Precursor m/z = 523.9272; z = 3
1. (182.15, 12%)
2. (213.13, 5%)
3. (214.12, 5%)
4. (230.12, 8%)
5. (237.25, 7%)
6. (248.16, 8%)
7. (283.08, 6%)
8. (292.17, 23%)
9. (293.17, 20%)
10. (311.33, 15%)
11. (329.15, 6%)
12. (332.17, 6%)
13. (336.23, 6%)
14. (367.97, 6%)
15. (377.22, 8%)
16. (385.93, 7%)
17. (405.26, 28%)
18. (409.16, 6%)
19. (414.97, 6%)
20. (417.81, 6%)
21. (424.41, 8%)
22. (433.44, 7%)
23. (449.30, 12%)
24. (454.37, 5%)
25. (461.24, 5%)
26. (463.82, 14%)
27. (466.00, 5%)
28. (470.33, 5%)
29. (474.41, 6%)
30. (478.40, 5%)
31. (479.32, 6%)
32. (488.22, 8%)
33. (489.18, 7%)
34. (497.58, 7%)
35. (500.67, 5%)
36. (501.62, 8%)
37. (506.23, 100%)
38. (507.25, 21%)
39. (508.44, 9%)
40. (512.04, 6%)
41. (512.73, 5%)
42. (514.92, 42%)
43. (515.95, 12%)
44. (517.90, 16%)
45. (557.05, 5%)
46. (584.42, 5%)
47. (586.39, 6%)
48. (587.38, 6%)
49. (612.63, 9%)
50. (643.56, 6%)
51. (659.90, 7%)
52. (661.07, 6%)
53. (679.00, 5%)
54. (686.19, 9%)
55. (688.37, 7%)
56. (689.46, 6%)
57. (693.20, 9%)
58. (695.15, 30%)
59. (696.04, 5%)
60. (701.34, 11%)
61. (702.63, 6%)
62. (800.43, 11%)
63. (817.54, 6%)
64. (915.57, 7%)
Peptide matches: {"ANGRQKDVDKEFY": "firm"}
Formula: C68H104N20O23 | Monoisotopic mass: 1568.7583 Da | Mass error: +0.9 ppm | Share of listed intensity explained: 18% | Bonds covered: 6 of 12 | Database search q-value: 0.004 | Protein match: Ceruloplasmin (CP, P00450) | Position in protein: 567-579 | Species: Homo sapiens | Neutral mass: 1568.760 Da | Cleavage: one end was not made by the enzyme | Order not shown by the fragments: A1-N2, G3-K6, D9-E11
Ions assigned: y1 182.15; y2 329.15; y7-H2O²⁺ 449.30; b12³⁺ 463.82; b11-H2O²⁺ 612.63; y11²⁺ 693.20; b12²⁺ 695.15; y5 701.34; y6 800.43; y7 915.57

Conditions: Source organism: Homo sapiens. Experimental condition: method: Orbitrap Fusion Lumos, chymotrypsin digest, CID. Peptides were generated by digestion with chymotrypsin. Fragmentation was carried out by CID. Fragment tolerance: 0.5 m/z.